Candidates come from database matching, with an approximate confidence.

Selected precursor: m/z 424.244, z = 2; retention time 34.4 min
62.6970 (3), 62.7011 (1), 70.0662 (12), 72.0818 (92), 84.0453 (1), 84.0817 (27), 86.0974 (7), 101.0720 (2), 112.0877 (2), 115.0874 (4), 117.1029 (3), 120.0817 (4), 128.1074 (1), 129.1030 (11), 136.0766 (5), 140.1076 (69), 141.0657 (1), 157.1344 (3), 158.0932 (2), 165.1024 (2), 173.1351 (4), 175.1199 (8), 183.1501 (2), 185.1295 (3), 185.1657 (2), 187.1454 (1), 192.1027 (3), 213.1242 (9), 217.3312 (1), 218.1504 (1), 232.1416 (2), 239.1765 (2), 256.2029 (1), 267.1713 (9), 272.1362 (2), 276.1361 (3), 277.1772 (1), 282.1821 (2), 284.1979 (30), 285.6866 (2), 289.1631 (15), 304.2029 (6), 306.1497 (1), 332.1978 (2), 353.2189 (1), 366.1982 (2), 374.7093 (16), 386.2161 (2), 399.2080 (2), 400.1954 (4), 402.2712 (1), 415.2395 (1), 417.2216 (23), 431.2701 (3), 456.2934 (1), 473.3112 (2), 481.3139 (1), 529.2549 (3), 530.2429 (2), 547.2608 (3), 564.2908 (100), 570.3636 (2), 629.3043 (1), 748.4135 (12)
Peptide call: VK[Propionyl]FQGGR
Assignment confidence: highly likely, 90%
Mods: propionylation on K2; Calculated mass: 846.4712 Da; Intensity explained: 63%; Bonds covered: 6 of 6; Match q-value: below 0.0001; Protein: U6 snRNA-associated Sm-like protein LSm7 (LSM7, Q9UK45); Neutral mass: 846.473 Da; Order not fixed by the main ion series: none
Marked peaks:
62.6970 3 ?
62.7011 1 ?
70.0662 12 ?
72.0818 92 Imm-V
84.0453 1 Imm-Q-NH3
84.0817 27 ?
86.0974 7 ?
101.0720 2 Imm-Q
112.0877 2 Imm-R-NH3
115.0874 4 ?
117.1029 3 ?
120.0817 4 Imm-F
128.1074 1 ?
129.1030 11 ?
136.0766 5 ?
140.1076 69 ?
141.0657 1 ?
157.1344 3 ?
158.0932 2 y1-NH3
165.1024 2 ?
173.1351 4 ?
175.1199 8 y1
183.1501 2 ?
185.1295 3 ?
185.1657 2 ?
187.1454 1 ?
192.1027 3 ?
213.1242 9 ?
217.3312 1 ?
218.1504 1 ?
232.1416 2 y2
239.1765 2 ?
256.2029 1 a2
267.1713 9 b2-NH3
272.1362 2 y3-NH3
276.1361 3 internal FQ
277.1772 1 ?
282.1821 2 ?
284.1979 30 b2
285.6866 2 ?
289.1631 15 y3
304.2029 6 internal K[Propionyl]F-CO
306.1497 1 ?
332.1978 2 internal K[Propionyl]F
353.2189 1 ?
366.1982 2 y6-NH3^2
374.7093 16 y6^2
386.2161 2 ?
399.2080 2 ?
400.1954 4 y4-NH3
402.2712 1 ?
415.2395 1 precursor-H2O^2
417.2216 23 y4
431.2701 3 b3
456.2934 1 ?
473.3112 2 ?
481.3139 1 ?
529.2549 3 ?
530.2429 2 ?
547.2608 3 y5-NH3
564.2908 100 y5
570.3636 2 ?
629.3043 1 ?
748.4135 12 y6

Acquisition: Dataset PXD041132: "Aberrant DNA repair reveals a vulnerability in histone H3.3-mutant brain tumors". The sample derives from Homo sapiens. Recorded for this sample: strain: U2OS; material: cells (histone gel bands from total extract). Digestion was done with trypsin. Tandem mass spectra were obtained on Q Exactive HF by means of HCD fragmentation.